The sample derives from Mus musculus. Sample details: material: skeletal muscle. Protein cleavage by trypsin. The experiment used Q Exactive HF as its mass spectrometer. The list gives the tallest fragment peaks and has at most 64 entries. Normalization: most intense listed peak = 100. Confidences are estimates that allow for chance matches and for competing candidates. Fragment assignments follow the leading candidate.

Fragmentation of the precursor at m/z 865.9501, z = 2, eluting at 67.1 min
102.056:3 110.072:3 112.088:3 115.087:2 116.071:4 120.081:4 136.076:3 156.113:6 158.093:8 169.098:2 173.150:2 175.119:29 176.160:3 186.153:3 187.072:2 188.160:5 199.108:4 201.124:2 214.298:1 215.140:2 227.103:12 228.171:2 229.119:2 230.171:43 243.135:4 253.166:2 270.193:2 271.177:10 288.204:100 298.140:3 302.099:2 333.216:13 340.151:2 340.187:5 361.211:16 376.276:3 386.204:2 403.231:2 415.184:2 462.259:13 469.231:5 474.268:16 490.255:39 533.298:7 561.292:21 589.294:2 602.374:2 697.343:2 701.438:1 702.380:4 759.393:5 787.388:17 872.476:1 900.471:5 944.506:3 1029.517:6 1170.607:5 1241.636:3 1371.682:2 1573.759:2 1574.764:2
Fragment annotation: y1 (175.119), y2 (288.204), y3 (403.231), y4 (474.268), y5 (589.294), y6 (702.380), y8 (944.506), y10 (1170.607), y11 (1241.636), b1 (361.211), b2 (490.255), b3 (561.292), b5 (787.388), b6 (900.471), b7 (1029.517), y1-NH3 (158.093), y2-H2O (270.193), y2-NH3 (271.177), y3-NH3 (386.204), a1 (333.216), a2 (462.259), a3 (533.298), a5 (759.393), a6 (872.476), int(AP) (169.098), int(DA) (187.072), int(PE-CO) (199.108), int(LD-CO) (201.124), int(EI-CO) (215.140), int(PE) (227.103), int(LD) (229.119), int(EI) (243.135), int(EAP) (298.140), int(DAD) (302.099), int(PEI) (340.187), int(LDAD) (415.184), int(PEIE) (469.231), int(PEIELD) (697.343), E immonium (102.056), R-NH3 immonium (112.088), tag ion (230.171)
Likeliest peptide: (+229.16)-MEAPEIELDADLR (prob. 0.99)
Modified residues: a TMT 6/10/11-plex tag on the N-terminus
Chemical formula: C71[13C]4H124N17[15N]O26S
Calculated monoisotopic mass: 1729.8759 Da
Error: +5.6 ppm
Share of listed intensity explained: 89%
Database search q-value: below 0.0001